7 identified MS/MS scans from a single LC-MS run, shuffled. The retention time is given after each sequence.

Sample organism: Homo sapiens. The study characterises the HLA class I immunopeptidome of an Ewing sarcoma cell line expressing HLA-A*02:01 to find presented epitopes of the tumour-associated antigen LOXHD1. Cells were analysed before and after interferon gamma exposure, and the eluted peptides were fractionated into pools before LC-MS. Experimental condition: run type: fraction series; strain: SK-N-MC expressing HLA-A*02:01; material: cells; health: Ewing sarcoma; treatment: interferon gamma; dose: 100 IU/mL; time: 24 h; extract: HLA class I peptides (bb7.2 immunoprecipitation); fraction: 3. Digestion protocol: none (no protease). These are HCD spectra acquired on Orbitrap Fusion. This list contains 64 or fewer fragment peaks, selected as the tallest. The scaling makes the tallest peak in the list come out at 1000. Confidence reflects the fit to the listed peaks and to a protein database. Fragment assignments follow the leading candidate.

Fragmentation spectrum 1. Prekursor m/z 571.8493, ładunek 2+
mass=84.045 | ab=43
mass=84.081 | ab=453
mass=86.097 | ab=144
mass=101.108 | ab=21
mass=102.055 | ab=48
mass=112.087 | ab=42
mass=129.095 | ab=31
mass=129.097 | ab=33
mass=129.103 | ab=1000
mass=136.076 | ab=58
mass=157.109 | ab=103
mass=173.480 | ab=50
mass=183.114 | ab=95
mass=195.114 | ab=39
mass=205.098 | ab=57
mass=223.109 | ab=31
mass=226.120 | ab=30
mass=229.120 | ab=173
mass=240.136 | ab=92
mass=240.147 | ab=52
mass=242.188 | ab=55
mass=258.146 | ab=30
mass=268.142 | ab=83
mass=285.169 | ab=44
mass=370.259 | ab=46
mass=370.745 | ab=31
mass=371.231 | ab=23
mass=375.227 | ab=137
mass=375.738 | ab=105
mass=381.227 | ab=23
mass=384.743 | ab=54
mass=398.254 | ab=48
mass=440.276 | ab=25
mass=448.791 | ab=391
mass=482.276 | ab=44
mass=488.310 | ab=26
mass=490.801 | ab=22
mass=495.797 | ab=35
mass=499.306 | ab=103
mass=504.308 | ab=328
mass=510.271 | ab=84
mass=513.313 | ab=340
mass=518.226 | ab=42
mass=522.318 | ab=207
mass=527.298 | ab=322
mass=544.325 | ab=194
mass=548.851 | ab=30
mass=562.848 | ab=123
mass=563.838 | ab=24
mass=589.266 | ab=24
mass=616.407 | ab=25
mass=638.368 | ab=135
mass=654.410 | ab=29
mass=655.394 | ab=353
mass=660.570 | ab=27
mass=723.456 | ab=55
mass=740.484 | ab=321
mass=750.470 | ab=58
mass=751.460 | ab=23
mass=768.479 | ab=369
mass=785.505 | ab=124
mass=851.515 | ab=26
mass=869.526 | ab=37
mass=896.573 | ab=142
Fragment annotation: E-H2O immonium (84.045), K-NH3 immonium (84.081), L/I immonium (86.097), K immonium (101.108), E immonium (102.055), R-NH3 immonium (112.087), y2-H2O (229.120), internal EK-H2O (240.136), internal KL (242.188), internal EK (258.146), b2-NH3 (268.142), b2 (285.169), a3 (370.259), internal LEK (371.231), y3 (375.227), b6-H2O^2 (375.738), b3-NH3 (381.227), b6^2 (384.743), b3 (398.254), b7-NH3^2 (440.276), b7^2 (448.791), y4 (488.310), a4 (499.306), b8-H2O^2 (504.308), b4-NH3 (510.271), b8^2 (513.313), b4 (527.298), prec-H2O^2 (562.848), y5 (616.407), b5-NH3 (638.368), b5 (655.394), a6 (740.484), b6-H2O (750.470), b6 (768.479), b7 (896.573)
Proposed sequence: RQLEKLKEV (very likely)
RT (min): 28.1

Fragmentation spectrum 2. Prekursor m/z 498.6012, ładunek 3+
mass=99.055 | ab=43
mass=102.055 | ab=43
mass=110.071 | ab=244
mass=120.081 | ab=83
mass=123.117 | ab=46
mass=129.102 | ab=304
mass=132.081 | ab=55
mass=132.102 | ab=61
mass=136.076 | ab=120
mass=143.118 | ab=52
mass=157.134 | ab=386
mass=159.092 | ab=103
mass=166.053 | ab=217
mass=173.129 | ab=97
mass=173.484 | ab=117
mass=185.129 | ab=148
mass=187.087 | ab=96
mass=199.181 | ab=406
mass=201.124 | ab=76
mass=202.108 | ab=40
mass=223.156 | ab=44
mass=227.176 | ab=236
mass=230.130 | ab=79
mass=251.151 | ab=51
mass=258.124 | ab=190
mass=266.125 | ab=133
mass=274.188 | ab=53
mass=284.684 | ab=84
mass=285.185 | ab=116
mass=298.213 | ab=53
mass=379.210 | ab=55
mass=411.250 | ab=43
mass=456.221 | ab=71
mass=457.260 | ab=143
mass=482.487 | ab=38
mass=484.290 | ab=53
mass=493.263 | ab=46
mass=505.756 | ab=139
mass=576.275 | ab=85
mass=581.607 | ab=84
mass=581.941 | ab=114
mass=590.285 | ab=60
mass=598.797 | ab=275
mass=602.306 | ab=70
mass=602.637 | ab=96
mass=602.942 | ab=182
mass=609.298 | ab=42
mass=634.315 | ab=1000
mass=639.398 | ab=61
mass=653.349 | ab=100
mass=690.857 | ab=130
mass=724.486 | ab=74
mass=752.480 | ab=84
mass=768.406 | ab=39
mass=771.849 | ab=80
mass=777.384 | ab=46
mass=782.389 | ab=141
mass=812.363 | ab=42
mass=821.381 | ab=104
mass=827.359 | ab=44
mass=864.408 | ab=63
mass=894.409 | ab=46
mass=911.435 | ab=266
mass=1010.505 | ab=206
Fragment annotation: E immonium (102.055), H immonium (110.071), internal LA-CO (157.134), W immonium (159.092), internal LA (185.129), a2 (199.181), b2 (227.176), internal AW-CO (230.130), internal AW (258.124), internal QH (266.125), y2 (274.188), b3 (298.213), y3 (411.250), y7^2 (456.221), b4 (484.290), y8^2 (505.756), y9-NH3^2 (590.285), y9^2 (598.797), y10^2 (634.315), y5 (653.349), y11^2 (690.857), y6 (782.389), y7-NH3 (894.409), y7 (911.435), y8 (1010.505)
Proposed sequence: LLAWVEENQHRV (near certain)
RT (min): 58.2

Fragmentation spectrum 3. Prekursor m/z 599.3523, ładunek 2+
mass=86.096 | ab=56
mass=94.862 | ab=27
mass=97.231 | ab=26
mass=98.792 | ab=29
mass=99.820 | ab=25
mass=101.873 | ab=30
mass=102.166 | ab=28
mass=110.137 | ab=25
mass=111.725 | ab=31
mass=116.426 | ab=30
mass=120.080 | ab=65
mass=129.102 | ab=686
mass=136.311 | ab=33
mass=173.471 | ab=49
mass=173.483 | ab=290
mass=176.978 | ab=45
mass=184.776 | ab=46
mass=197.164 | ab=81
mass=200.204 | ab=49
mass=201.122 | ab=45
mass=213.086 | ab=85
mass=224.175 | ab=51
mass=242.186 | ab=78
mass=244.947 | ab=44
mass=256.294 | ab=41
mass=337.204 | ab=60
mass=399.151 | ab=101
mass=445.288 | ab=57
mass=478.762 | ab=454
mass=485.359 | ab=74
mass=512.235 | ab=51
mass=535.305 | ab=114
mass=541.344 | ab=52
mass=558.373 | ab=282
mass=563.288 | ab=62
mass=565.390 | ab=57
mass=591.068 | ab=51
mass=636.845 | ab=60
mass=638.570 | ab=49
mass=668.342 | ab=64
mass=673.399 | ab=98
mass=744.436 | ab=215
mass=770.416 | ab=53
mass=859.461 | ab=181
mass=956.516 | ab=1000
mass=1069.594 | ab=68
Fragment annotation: L/I immonium (86.096), y2-NH3 (201.122), internal PD (213.086), b2-H2O (224.175), b2 (242.186), y6^2 (337.204), internal PDAD (399.151), y4 (445.288), y9^2 (478.762), internal PDADL (512.235), y10^2 (535.305), y5-NH3 (541.344), y5 (558.373), y6 (673.399), y7 (744.436), y8 (859.461), y9 (956.516), y10 (1069.594)
Proposed sequence: KLPDADLARKA (near certain)
RT (min): 30.7

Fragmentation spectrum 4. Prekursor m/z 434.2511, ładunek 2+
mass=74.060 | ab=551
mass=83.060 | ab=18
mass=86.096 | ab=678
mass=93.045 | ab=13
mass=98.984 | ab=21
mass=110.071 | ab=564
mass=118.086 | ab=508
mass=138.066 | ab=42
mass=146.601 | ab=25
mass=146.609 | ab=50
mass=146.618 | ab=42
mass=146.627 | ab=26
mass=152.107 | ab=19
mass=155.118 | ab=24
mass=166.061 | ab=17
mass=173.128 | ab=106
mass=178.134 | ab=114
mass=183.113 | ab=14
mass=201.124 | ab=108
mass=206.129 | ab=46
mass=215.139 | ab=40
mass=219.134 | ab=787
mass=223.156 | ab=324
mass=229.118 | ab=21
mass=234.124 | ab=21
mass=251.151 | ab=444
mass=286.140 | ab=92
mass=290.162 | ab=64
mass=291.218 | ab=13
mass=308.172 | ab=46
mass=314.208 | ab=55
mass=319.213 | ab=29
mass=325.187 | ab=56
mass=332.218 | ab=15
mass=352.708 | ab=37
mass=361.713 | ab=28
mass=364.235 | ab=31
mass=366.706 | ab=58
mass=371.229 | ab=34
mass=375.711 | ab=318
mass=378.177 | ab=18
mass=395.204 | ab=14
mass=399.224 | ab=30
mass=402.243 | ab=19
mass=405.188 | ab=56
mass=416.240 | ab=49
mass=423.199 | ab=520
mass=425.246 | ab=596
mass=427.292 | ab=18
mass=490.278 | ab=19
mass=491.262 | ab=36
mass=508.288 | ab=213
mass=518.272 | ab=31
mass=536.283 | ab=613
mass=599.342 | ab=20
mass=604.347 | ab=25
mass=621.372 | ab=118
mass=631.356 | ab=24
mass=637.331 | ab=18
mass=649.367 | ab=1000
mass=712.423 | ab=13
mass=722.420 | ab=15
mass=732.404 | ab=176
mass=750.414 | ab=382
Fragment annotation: T immonium (74.060), L/I immonium (86.096), H immonium (110.071), y1 (118.086), y2-H2O (201.124), internal LT (215.139), y2 (219.134), a2 (223.156), internal DI (229.118), b2 (251.151), internal LGD (286.140), b3-H2O (290.162), b3 (308.172), y3-H2O (314.208), b6^2 (325.187), y3 (332.218), b7-H2O^2 (366.706), b7^2 (375.711), a4 (395.204), internal LGDI (399.224), b4-H2O (405.188), b4 (423.199), prec-H2O^2 (425.246), y4-H2O (427.292), a5 (508.288), b5-H2O (518.272), b5 (536.283), y6-H2O (599.342), a6 (621.372), b6-H2O (631.356), b6 (649.367), y7-H2O (712.423), a7 (722.420), b7-H2O (732.404), b7 (750.414)
Proposed sequence: HLGDILTV (near certain)
RT (min): 70.6

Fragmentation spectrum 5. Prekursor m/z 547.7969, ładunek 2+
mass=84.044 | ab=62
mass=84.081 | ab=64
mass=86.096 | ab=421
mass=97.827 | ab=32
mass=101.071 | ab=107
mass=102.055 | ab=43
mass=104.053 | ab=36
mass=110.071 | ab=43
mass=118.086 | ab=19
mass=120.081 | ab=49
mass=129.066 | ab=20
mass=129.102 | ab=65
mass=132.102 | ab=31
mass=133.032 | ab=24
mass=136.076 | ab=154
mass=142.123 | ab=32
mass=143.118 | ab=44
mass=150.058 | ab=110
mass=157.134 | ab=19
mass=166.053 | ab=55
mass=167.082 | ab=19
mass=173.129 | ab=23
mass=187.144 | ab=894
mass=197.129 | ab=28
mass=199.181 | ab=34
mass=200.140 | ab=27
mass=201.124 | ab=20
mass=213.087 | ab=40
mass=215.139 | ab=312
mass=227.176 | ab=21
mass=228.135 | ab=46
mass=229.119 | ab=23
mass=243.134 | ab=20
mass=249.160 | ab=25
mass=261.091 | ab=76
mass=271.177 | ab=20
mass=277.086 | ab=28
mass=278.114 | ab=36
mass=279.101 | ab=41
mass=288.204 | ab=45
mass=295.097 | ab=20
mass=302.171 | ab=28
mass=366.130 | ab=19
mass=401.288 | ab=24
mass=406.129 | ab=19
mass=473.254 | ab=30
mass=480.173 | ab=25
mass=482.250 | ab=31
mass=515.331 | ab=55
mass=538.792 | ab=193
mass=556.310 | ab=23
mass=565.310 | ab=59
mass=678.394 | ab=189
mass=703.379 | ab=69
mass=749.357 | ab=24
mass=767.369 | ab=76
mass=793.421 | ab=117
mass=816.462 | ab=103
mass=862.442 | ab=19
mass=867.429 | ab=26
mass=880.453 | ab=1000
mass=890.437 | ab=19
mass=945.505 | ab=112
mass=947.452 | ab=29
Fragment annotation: E-H2O immonium (84.044), L/I immonium (86.096), E immonium (102.055), y1 (132.102), Y immonium (136.076), internal LS-CO (173.129), a2 (187.144), b2-H2O (197.129), internal LS (201.124), b2 (215.139), internal EV (229.119), b3 (302.171), b8^2 (482.250), prec-H2O^2 (538.792), y4 (565.310), y6 (793.421), y7-H2O (862.442), y7 (880.453)
Proposed sequence: TLSEVNRYL (near certain)
Probable co-eluting peptide: KINEAFIEM/2 at m/z 547.78, with y1 (150.058), y2 (279.101), b5 (556.310), b6 (703.379), b7 (816.462), b8 (945.505)
RT (min): 67.1

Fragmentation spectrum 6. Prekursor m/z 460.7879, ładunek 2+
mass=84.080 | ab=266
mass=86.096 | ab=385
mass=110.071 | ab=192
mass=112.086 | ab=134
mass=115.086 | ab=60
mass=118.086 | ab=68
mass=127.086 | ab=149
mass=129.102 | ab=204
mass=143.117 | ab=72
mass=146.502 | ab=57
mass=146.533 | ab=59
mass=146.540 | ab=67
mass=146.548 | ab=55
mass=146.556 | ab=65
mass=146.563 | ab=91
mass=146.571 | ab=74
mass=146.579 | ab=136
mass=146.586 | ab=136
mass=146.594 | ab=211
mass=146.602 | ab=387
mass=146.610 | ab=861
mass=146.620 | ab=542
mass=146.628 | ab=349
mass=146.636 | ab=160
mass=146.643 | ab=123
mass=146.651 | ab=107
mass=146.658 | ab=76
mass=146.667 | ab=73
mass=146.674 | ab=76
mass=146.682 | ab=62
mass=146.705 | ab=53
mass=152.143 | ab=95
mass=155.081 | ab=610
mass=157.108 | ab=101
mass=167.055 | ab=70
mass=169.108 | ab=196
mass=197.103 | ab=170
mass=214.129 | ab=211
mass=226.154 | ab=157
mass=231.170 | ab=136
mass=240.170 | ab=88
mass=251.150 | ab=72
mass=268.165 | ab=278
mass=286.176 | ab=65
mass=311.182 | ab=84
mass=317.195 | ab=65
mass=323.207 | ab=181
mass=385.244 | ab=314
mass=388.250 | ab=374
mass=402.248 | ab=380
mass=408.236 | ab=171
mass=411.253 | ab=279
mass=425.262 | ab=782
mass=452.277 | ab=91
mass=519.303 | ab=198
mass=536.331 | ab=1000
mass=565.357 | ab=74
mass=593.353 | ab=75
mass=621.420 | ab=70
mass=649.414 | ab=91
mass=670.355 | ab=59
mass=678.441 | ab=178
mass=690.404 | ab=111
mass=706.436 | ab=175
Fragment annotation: K-NH3 immonium (84.080), L/I immonium (86.096), R-NH3 immonium (112.086), y1 (118.086), b2-NH3 (197.103), b2 (214.129), y2 (231.170), internal PGL (268.165), b3 (311.182), b6^2 (317.195), internal PPK (323.207), y4 (385.244), b8^2 (402.248), b4 (408.236), prec-NH3^2 (452.277), b5-NH3 (519.303), b5 (536.331), b7 (690.404)
Proposed sequence: RGPPKPGLV (near certain)
RT (min): 29.8

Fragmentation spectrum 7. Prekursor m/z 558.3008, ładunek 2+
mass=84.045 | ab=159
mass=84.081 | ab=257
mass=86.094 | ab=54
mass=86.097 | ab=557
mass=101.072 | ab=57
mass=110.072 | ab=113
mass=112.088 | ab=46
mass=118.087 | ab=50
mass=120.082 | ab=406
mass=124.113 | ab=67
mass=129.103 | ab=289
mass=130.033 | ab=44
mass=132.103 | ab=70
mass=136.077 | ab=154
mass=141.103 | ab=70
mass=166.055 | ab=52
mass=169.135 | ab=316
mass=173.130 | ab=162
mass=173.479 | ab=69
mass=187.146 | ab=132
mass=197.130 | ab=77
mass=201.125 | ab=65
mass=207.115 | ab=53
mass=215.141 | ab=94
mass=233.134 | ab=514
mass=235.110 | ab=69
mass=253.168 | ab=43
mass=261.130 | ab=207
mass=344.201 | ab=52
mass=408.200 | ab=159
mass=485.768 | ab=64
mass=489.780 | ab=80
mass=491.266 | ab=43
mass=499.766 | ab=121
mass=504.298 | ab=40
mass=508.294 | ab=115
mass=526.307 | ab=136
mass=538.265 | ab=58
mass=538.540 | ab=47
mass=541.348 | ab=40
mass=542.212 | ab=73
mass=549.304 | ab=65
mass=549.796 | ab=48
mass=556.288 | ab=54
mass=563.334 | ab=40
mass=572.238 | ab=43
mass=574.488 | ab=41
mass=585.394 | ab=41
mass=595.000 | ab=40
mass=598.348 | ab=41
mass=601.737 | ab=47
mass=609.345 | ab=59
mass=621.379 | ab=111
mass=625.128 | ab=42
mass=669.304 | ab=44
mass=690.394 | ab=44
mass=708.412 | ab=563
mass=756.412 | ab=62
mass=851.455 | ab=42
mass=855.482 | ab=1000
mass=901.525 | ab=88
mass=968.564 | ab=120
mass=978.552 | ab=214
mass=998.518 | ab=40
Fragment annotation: L/I immonium (86.097), R-NH3 immonium (112.088), y1 (118.087), F immonium (120.082), internal SI-CO (173.130), b2-CH4SO (197.130), internal SI (201.125), internal FS-CO (207.115), a2 (233.134), internal FS (235.110), b2 (261.130), b3-CH4SO (344.201), b3 (408.200), y4-NH3 (491.266), b8^2 (499.766), internal FSIR (504.298), y4 (508.294), prec-CH4SO^2 (526.307), prec-H2O^2 (549.304), prec-NH3^2 (549.796), y5 (621.379), y6-H2O (690.394), y6 (708.412), b7 (851.455), y7 (855.482), y8 (968.564), b8 (998.518)
Proposed sequence: M(ox)LFSIRSFV (near certain)
RT (min): 89.0